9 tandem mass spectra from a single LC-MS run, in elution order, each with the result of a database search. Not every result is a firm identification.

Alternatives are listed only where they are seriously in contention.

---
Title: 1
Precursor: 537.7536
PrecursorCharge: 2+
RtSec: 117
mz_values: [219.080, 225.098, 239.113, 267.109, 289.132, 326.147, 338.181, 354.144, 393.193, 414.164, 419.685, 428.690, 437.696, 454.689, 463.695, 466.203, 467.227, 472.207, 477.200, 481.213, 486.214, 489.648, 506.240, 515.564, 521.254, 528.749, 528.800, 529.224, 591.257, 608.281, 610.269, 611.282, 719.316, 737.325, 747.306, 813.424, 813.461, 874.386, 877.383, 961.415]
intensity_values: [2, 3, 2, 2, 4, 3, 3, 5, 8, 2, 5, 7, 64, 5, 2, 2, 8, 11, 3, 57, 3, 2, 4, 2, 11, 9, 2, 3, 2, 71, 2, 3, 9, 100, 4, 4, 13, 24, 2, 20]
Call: ISHESQSMR
Match probability: 99%
Calculated monoisotopic mass: 1073.4924 Da
Error: +0.2 ppm
Cleavages seen: 6 of 8
Matched peaks:
ion	m/z
internal-SM	219.080
internal-SH	225.098
internal-HE-CO	239.113
internal-HE	267.109
y2-NH3	289.132
b3	338.181
internal-SHE	354.144
y3	393.193
y7-H2O++	428.690
y7++	437.696
b4	467.227
y8-H2O++	472.207
y8++	481.213
y4	521.254
precursor-H2O++	528.749
y5-NH3	591.257
y5	608.281
y6-H2O	719.316
y6	737.325
y7	874.386
y8	961.415

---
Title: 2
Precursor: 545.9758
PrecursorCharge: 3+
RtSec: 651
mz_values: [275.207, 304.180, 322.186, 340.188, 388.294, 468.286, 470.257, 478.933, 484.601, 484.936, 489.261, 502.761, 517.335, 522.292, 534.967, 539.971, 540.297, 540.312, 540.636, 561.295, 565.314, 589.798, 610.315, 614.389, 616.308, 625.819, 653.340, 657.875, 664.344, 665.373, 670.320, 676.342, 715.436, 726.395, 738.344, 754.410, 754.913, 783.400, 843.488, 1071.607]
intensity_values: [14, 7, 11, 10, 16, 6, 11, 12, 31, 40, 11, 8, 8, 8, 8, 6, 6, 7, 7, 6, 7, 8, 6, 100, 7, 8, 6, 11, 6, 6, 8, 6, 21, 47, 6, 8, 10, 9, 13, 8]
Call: AIHDKVEQTPEIKK
Match probability: 99%
Calculated monoisotopic mass: 1634.8992 Da
Error: +3.9 ppm
Cleavages seen: 10 of 13
Matched peaks:
ion	m/z
y2	275.207
b3-H2O	304.180
b3	322.186
internal-PEI	340.188
y3	388.294
internal-PEIK	468.286
y12+++	484.601
y12+++ isotope	484.936
b9-H2O++	502.761
y4	517.335
y13+++	522.292
precursor-H2O+++	539.971
precursor-NH3+++	540.297
precursor-NH3+++ isotope	540.636
b5	565.314
y5	614.389
b11-NH3++	616.308
y11++	657.875
y6	715.436
y12++	726.395
y7	843.488
y9	1071.607

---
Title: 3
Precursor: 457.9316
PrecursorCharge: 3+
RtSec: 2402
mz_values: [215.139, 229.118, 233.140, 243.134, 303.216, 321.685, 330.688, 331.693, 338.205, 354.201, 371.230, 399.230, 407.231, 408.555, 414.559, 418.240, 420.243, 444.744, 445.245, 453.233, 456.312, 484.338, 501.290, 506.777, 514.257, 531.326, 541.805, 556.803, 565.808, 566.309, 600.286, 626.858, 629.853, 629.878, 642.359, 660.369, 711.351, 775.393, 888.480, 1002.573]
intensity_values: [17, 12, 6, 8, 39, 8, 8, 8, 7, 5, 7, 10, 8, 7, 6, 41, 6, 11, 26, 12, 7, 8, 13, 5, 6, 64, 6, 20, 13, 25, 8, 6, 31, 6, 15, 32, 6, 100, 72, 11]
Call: LKEILDELDKR
Match probability: 99%
Calculated monoisotopic mass: 1370.7769 Da
Error: -2.9 ppm
Cleavages seen: 9 of 10
Matched peaks:
ion	m/z
internal-EI-CO	215.139
internal-LD	229.118
internal-EI	243.134
y2	303.216
y5-H2O++	321.685
y5++	330.688
b3-NH3	354.201
b3	371.230
y3	418.240
y7++	444.744
y8++	501.290
y4	531.326
y9-H2O++	556.803
y9++	565.808
y10++	629.853
y5-H2O	642.359
y5	660.369
y6	775.393
y7	888.480

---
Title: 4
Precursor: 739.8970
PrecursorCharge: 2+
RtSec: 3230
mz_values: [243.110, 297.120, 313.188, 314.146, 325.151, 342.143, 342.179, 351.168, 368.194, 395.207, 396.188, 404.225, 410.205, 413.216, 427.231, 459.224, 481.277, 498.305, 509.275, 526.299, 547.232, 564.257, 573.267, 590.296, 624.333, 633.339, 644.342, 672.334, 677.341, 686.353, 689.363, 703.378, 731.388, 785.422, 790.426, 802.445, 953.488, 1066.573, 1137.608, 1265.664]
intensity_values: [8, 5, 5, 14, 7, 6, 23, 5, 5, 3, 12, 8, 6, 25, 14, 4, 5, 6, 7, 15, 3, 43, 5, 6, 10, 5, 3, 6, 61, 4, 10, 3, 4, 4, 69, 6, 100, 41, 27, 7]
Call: VNQALYLIC(cam)TGAR
Match probability: 50%
Other candidates: VNQALYLLC(cam)TGAR, probability 50%
The I/L forms fit the peaks equally well.
Matched peaks, taking the likeliest candidate:
ion	m/z
internal-NQ	243.110
internal-QAL	313.188
internal-NQA	314.146
b3-NH3	325.151
b3	342.179
b4-H2O	395.207
b4-NH3	396.188
y4	404.225
b4	413.216
internal-NQAL	427.231
a5	498.305
b5-NH3	509.275
b5	526.299
y5-NH3	547.232
y5	564.257
y11-H2O++	624.333
y11++	633.339
b6-NH3	672.334
y6	677.341
b6	689.363
precursor-NH3++	731.388
b7-NH3	785.422
y7	790.426
b7	802.445
y8	953.488
y9	1066.573
y10	1137.608
y11	1265.664

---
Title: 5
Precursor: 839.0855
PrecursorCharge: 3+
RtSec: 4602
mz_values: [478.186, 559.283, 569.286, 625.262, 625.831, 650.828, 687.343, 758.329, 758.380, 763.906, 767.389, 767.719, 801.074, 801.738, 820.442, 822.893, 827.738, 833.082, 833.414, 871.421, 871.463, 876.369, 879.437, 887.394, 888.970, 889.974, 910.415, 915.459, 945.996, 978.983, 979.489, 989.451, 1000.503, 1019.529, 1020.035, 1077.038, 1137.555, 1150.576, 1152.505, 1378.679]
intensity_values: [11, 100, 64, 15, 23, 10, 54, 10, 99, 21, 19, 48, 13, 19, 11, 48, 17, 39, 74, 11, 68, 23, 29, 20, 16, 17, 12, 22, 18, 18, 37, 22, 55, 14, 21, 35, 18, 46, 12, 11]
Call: NTFDFNHIYILHELAQPSAER
Match probability: 99%
Calculated monoisotopic mass: 2514.2292 Da
Error: +2.2 ppm
Cleavages seen: 16 of 20
Matched peaks:
ion	m/z
b4	478.186
y5	559.283
y10++	569.286
b5	625.262
y11++	625.831
y6	687.343
y7	758.380
y13++	763.906
y19+++	767.389
y19+++ isotope	767.719
y20+++	801.074
y14++	820.442
b13++	822.893
precursor-H2O+++	833.082
precursor-NH3+++	833.414
y8	871.463
b7	876.369
b14++	879.437
y15++	888.970
y16++	945.996
b16++	978.983
b16++ isotope	979.489
b8	989.451
y9	1000.503
y17++	1019.529
y17++ isotope	1020.035
y18++	1077.038
y10	1137.555
y19++	1150.576
b9	1152.505
b11	1378.679

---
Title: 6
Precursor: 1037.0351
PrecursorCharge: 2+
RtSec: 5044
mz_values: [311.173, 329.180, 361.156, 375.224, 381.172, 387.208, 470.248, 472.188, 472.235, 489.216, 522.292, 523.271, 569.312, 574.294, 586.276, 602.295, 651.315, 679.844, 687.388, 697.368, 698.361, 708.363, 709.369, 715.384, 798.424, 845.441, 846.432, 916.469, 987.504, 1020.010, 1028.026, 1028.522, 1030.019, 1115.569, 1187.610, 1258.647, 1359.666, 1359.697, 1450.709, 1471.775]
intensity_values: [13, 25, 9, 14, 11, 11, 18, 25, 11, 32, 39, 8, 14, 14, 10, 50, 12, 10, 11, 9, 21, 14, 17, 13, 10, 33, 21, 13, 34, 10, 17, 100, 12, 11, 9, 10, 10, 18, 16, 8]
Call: QSLC(cam)LITAAQAAHWFDLK
Match probability: 99%
Calculated monoisotopic mass: 2072.0513 Da
Error: +2.1 ppm
Cleavages seen: 11 of 17
Matched peaks:
ion	m/z
b3-H2O	311.173
b3	329.180
internal-SLC(cam)	361.156
y3	375.224
internal-LC(cam)L	387.208
b4-NH3	472.188
b4	489.216
y4	522.292
b5	602.295
y12++	679.844
a6	687.388
b6-H2O	697.368
b6-NH3	698.361
y5	708.363
b6	715.384
b7-H2O	798.424
y6	845.441
y7	916.469
y8	987.504
precursor-H2O++	1028.026
precursor-NH3++	1028.522
y9	1115.569
y13	1471.775

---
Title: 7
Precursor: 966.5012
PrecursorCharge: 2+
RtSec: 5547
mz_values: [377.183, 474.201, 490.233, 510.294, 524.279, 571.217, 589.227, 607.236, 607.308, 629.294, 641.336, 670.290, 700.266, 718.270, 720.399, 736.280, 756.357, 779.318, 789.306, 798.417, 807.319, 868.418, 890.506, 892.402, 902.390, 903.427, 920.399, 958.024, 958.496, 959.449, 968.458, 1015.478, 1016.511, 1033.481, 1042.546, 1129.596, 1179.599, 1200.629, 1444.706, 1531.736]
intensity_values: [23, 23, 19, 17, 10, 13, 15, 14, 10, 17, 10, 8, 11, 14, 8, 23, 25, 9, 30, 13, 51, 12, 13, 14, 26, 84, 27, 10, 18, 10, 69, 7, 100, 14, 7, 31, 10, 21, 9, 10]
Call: KDNVGDQWVAVISEIMK
Match probability: 90%
Calculated monoisotopic mass: 1930.9822 Da
Error: +2.9 ppm
Cleavages seen: 4 of 16
Matched peaks:
ion	m/z
y5	607.308
b6	629.294
y6	720.399
y8	890.506

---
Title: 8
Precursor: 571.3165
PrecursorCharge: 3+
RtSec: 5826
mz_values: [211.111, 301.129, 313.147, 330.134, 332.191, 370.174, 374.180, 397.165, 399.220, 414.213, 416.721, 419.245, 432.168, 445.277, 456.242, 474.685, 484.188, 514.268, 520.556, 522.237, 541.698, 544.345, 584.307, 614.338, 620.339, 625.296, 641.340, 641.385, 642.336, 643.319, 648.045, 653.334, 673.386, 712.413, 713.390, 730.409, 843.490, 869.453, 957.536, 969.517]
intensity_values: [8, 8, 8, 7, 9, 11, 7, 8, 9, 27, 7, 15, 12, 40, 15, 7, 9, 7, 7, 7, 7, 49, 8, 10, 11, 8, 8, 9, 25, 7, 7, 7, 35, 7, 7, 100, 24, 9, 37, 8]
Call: DLINWINIGEVLGQK
Match probability: 99%
Calculated monoisotopic mass: 1710.9305 Da
Error: -1.6 ppm
Cleavages seen: 8 of 14
Matched peaks:
ion	m/z
b2-H2O	211.111
internal-NW	301.129
y3	332.191
internal-INW	414.213
y4	445.277
b4	456.242
y5	544.345
y11-NH3++	620.339
b5-NH3	625.296
y6	673.386
y7-NH3	713.390
y7	730.409
y8	843.490
b7	869.453
y9	957.536

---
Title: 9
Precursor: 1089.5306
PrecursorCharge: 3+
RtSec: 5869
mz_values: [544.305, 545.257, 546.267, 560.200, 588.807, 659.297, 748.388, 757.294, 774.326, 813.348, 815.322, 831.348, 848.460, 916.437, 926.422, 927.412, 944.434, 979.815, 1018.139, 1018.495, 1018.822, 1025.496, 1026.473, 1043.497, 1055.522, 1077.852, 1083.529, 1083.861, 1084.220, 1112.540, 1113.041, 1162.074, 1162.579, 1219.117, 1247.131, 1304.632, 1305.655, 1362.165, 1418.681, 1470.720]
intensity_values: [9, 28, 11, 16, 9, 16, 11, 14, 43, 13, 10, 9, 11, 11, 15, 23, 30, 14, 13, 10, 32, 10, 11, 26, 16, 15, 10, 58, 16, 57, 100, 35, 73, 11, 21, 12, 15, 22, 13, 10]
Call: TLDTNNDGLVNWTDFEAAIESIVSKDEAAK
Match probability: 90%
Calculated monoisotopic mass: 3265.5626 Da
Error: +2.2 ppm
Cleavages seen: 10 of 29
Matched peaks:
ion	m/z
b5	545.257
y11++	588.807
b6	659.297
y7	748.388
b7-NH3	757.294
b7	774.326
b8-H2O	813.348
b8	831.348
a9	916.437
b9-H2O	926.422
b9-NH3	927.412
b9	944.434
b10-H2O	1025.496
b10-NH3	1026.473
b10	1043.497
y19++	1055.522
precursor-H2O+++	1083.529
precursor-NH3+++	1083.861
y20++	1112.540
y20++ isotope	1113.041
y21++	1162.074
y21++ isotope	1162.579
y23++	1247.131
y24++	1304.632
y26++	1418.681

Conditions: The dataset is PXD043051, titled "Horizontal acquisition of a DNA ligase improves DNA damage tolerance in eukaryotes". The analysed material came from Adineta vaga. Recorded for this sample: material: whole animal soluble protein extract. Protein digestion was performed with trypsin. The measurements were made on timsTOF Pro.